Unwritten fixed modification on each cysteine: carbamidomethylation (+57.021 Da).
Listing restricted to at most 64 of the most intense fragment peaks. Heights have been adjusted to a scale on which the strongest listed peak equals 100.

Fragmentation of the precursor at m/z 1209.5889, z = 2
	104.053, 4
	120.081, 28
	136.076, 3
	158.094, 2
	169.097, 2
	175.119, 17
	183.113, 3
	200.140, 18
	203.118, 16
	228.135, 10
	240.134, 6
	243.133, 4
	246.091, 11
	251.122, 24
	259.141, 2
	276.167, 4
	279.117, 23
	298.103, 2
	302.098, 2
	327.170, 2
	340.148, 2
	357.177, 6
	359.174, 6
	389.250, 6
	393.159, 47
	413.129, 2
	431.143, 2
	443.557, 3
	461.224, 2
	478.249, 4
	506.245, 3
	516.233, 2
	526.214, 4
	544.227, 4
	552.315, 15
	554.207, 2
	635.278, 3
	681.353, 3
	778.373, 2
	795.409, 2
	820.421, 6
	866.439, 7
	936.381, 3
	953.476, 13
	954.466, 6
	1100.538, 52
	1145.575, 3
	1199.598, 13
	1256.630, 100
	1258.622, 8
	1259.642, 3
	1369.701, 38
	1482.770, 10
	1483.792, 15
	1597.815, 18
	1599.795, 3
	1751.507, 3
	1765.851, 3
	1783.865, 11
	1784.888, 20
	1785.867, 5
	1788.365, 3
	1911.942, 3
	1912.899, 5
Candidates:
1) FMNIEGEDLIGVFSANEYLTR [confident]
Modifications: none
Bond coverage: 18 of 20
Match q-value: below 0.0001
Protein: NADPH-dependent glutamate synthase (sudA, A0A0B7GTF1)
Residues: 279-299
Fragment assignments:
	104.053, 4 <immonium M>
	120.081, 28 <immonium F>
	136.076, 3 <immonium Y>
	158.094, 2 <y1-NH3>
	169.097, 2 <?>
	175.119, 17 <y1>
	183.113, 3 <?>
	200.140, 18 <internal NI-CO>
	203.118, 16 <?>
	228.135, 10 <internal NI>
	240.134, 6 <?>
	243.133, 4 <internal IE>
	246.091, 11 <internal MN>
	251.122, 24 <a2>
	259.141, 2 <y2-NH3>
	276.167, 4 <y2>
	279.117, 23 <b2>
	298.103, 2 <?>
	302.098, 2 <internal GED>
	327.170, 2 <?>
	340.148, 2 <?>
	357.177, 6 <internal NIE>
	359.174, 6 <internal MNI>
	389.250, 6 <y3>
	393.159, 47 <b3>
	413.129, 2 <?>
	431.143, 2 <internal EGED>
	443.557, 3 <?>
	461.224, 2 <?>
	478.249, 4 <a4>
	506.245, 3 <b4>
	516.233, 2 <?>
	526.214, 4 <?>
	544.227, 4 <?>
	552.315, 15 <y4>
	554.207, 2 <?>
	635.278, 3 <b5>
	681.353, 3 <y5>
	778.373, 2 <y6-NH3>
	795.409, 2 <y6>
	820.421, 6 <?>
	866.439, 7 <y7>
	936.381, 3 <b8>
	953.476, 13 <y8>
	954.466, 6 <?>
	1100.538, 52 <y9>
	1145.575, 3 <?>
	1199.598, 13 <y10>
	1256.630, 100 <y11>
	1258.622, 8 <?>
	1259.642, 3 <?>
	1369.701, 38 <y12>
	1482.770, 10 <y13>
	1483.792, 15 <?>
	1597.815, 18 <y14>
	1599.795, 3 <?>
	1751.507, 3 <?>
	1765.851, 3 <y16-H2O>
	1783.865, 11 <y16>
	1784.888, 20 <?>
	1785.867, 5 <?>
	1788.365, 3 <?>
	1911.942, 3 <?>
	1912.899, 5 <y17>

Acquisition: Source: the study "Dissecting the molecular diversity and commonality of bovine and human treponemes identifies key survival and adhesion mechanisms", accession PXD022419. Conditions of this sample: material: cell pellet. The enzyme used for digestion was trypsin. Acquisition instrument: Q Exactive.